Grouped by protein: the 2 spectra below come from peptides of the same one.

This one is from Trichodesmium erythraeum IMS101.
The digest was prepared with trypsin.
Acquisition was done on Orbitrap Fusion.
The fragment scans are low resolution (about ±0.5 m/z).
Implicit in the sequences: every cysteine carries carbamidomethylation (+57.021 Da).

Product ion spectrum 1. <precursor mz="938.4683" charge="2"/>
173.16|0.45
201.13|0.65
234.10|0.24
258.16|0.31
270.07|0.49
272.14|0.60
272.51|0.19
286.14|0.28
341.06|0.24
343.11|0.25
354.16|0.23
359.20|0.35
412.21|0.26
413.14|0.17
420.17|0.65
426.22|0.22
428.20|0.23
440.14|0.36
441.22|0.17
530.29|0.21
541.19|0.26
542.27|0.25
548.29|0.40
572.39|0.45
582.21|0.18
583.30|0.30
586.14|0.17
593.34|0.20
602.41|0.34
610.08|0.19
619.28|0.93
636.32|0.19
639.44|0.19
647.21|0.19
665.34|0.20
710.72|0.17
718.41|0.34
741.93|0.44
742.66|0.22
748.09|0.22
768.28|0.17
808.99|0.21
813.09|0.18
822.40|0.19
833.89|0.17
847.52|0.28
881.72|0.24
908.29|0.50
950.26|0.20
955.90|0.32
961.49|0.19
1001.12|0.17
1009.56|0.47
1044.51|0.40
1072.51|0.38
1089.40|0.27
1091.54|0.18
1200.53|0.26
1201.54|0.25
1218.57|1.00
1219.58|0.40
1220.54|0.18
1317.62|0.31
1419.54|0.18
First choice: SIAADTVEQNEVAQSVSK
Reliability: almost certain, 99%
Identified fragments: y2 234.10, y4 420.17, y5 548.29, y6 619.28, y7 718.41, y8 847.52, y9 961.49, y10 1089.40, y11 1218.57, y11(2+) 610.08, y12 1317.62, b2 201.13, b3 272.14, b4 343.11, y5-H2O 530.29, y11-H2O 1200.53, b5-H2O 440.14, b6-H2O 541.19, a2 173.16, y11 iso1 1219.58

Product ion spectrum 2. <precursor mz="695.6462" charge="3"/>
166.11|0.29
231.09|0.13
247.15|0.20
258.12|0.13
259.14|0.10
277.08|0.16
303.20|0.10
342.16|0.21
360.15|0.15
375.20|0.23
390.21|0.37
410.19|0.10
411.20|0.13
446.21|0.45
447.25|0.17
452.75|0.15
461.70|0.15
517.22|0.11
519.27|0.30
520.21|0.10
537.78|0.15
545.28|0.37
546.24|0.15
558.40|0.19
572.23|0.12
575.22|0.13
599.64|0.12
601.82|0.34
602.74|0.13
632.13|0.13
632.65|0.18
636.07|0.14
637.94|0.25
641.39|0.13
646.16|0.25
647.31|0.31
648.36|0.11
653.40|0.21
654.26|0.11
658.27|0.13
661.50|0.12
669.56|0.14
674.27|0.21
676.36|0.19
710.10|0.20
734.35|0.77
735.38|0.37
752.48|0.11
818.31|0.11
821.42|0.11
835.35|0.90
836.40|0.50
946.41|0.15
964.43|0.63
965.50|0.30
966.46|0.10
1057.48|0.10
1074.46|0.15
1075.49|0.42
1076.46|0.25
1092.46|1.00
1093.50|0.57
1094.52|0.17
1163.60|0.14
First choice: VM[+15.9949]QAVEM[+15.9949]TAQETSQESQR
Reliability: almost certain, 99%
Identified fragments: y2 303.20, y3 390.21, y4 519.27, y5 647.31, y6 734.35, y7 835.35, y8 964.43, y9 1092.46, y10 1163.60, y11(2+) 632.65, b2 247.15, b3 375.20, b4 446.21, b5 545.28, b6 674.27, b7 821.42, b12(2+) 676.36, y8-H2O 946.41, y9-H2O 1074.46, b4 iso1 447.25, y4 iso1 520.21, b5 iso1 546.24, y5 iso1 648.36, y6 iso1 735.38, y7 iso1 836.40, y8 iso1 965.50, y9 iso1 1093.50

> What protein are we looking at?
Methyl-accepting chemotaxis sensory transducer (Tery_3246, Q10ZG4).

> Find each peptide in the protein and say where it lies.
SIAADTVEQNEVAQSVSK (1041-1058), VMQAVEMTAQETSQESQR (1059-1076).

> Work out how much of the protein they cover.
That is 36 of 1105 residues, so 3%.